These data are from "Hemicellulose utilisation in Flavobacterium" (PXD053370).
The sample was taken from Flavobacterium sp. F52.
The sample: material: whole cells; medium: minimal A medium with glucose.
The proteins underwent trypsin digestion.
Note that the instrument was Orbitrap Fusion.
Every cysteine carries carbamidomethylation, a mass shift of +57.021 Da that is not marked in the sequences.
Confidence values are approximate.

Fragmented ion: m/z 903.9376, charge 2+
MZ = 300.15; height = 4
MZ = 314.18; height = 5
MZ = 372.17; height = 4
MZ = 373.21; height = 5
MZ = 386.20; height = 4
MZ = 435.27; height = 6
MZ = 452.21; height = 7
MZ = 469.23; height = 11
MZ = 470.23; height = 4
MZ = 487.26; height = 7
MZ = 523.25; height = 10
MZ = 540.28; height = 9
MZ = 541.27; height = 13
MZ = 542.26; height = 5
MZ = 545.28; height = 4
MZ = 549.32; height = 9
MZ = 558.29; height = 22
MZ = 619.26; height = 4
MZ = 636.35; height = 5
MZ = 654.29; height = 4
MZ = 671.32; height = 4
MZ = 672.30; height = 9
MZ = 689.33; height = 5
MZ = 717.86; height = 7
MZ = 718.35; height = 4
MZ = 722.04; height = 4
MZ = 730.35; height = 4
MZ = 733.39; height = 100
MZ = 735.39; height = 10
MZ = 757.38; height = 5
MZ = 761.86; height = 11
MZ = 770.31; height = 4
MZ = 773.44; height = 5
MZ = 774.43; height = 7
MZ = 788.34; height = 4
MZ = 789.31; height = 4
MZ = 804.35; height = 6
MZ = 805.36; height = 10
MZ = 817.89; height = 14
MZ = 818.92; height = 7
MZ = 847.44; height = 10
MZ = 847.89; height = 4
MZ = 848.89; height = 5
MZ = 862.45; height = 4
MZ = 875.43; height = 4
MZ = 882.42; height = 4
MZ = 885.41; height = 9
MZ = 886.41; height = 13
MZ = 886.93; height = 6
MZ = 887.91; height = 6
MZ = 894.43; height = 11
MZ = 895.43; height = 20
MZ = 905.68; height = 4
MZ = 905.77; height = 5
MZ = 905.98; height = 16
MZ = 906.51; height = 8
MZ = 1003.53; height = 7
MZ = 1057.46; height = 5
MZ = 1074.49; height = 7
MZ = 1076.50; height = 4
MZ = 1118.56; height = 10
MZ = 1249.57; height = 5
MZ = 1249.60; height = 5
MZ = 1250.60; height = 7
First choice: ATISNAMDVGNPSNFIR
Certainty: almost certain
Other candidates: none close
Mods: none; Formula: C76H123N23O26S; Monoisotopic mass: 1805.8730 Da; Share of listed intensity explained: 59%; Bond coverage: 11 of 16; Neutral mass: 1805.861 Da
Fragment annotation:
mz,ion
435.27,y3
549.32,y4
636.35,y5
733.39,y6
847.44,y7
1003.53,y9
1118.56,y10
1249.60,y11
817.89,y15^2
373.21,b4
487.26,b5
558.29,b6
689.33,b7
804.35,b8
1074.49,b11
469.23,b5-H2O
470.23,b5-NH3
540.28,b6-H2O
541.27,b6-NH3
671.32,b7-H2O
672.30,b7-NH3
885.41,b9-H2O
886.41,b9-NH3
1057.46,b11-NH3
895.43,p-NH3^2
1250.60,y11 iso1